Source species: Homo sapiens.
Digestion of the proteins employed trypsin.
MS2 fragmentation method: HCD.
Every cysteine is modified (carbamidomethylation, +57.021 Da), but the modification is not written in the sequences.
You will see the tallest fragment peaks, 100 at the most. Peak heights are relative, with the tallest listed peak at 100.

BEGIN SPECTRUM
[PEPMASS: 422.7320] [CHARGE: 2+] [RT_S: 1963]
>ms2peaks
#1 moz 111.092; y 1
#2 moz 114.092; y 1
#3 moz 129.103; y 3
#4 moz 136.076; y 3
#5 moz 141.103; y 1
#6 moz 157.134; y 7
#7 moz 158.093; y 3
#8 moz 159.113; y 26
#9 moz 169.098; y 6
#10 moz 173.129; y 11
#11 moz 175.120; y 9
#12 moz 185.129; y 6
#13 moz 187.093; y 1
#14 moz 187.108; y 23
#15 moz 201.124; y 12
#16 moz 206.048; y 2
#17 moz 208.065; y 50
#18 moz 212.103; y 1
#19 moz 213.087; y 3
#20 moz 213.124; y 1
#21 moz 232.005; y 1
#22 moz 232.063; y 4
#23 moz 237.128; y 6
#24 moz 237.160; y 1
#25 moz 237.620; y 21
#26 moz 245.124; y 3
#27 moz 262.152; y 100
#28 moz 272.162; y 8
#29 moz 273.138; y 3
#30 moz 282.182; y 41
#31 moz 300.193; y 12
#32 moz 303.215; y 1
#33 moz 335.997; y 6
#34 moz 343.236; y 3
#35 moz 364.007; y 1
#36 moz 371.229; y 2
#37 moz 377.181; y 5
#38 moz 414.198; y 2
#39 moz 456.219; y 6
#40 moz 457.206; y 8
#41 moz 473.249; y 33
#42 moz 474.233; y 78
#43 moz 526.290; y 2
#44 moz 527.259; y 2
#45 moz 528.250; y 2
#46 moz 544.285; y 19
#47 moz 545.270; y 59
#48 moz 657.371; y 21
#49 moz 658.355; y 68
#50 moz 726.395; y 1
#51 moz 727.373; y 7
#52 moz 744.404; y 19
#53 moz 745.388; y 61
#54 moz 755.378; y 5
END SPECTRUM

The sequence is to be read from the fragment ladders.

The precursor has m/z 422.7320 and charge 2+, which gives a neutral mass of 843.449 Da.

y ladder, read from the C-terminal end, beginning with water plus a proton (19.018):
y1 175.120: +156.102 = R
y2 262.152: +87.032 = S
y3 377.181: +115.029 = maybe D
y4 474.233: +97.052 = P
y5 545.270: +71.037 = A
y6 658.355: +113.085 = L/I
y7 745.388: +87.033 = S
Between the last y ion and the whole peptide (MH+): 99.07 = V

b ions, from the N-terminus, starting at a proton (1.007):
b2 187.108: +186.101 = a gap that fits S + V (order open)
b3 300.193: +113.085 = L/I
b4 371.229: +71.036 = A

The steps fix VSLAP(115.029 Da)SR, where a mass stands for residues that they leave open. Read L as L or I.

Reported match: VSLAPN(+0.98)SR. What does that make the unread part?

Gap 115.029 -> N(+0.98) (115.027)
Peptide mass: 843.445 Da (calculated).

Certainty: 99%
Fragment ions: [(157.134, "internal LA-CO"), (158.093, "y1-NH3"), (159.113, "a2"), (169.098, "b2-H2O"), (173.129, "internal SL-CO"), (175.120, "y1"), (185.129, "internal LA"), (187.108, "b2"), (201.124, "internal SL"), (213.087, "internal PN(+0.98)"), (237.620, "y4++"), (245.124, "y2-NH3"), (262.152, "y2"), (272.162, "internal SLA"), (273.138, "y5++"), (282.182, "b3-H2O"), (300.193, "b3"), (343.236, "a4"), (371.229, "b4"), (377.181, "y3"), (456.219, "y4-H2O"), (457.206, "y4-NH3"), (474.233, "y4"), (527.259, "y5-H2O"), (545.270, "y5"), (658.355, "y6"), (727.373, "y7-H2O"), (745.388, "y7")]